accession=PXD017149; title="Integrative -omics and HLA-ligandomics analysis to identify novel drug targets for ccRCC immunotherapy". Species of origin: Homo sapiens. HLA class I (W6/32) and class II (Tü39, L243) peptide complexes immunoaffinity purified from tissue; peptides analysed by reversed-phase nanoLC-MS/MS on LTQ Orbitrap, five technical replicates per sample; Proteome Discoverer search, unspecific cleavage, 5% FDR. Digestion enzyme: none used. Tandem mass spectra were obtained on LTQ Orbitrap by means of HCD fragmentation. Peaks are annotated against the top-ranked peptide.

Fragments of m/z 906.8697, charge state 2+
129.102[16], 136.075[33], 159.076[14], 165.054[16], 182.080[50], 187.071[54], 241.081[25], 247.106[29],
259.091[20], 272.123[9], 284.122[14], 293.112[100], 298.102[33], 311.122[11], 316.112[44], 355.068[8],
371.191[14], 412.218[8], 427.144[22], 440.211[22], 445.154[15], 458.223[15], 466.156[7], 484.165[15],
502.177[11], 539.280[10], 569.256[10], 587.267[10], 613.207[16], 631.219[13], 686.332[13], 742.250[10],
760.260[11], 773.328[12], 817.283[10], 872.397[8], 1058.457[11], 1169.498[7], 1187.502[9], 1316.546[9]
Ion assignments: {"a_2": 129.102, "imm Y": 136.075, "internal EG-CO": 159.076, "y_1": 182.080, "internal EG": 187.071, "internal EE-H2O": 241.081, "internal EE": 259.091, "internal GVD": 272.123, "y_2-H2O": 293.112, "internal EGE-H2O": 298.102, "y_2": 311.122, "internal EGE": 316.112, "b_4": 371.191, "b_5-H2O": 440.211, "internal EGEE": 445.154, "b_5": 458.223, "b_6-H2O": 539.280, "b_7": 686.332, "b_9": 872.397, "b_11": 1058.457, "b_12-H2O": 1169.498, "b_12": 1187.502, "b_13": 1316.546}
Ranking:
1. VGVDSVEGEGEEEGEEY, 0.99
Calculated monoisotopic mass: 1811.7221 Da; Mass error: +1.5 ppm; Share of listed intensity explained: 71%; Precursor neutral mass: 1811.725 Da; Order not shown by the fragments: V1-D4, V6-E7, G8-E9, G10-E11, G14-E15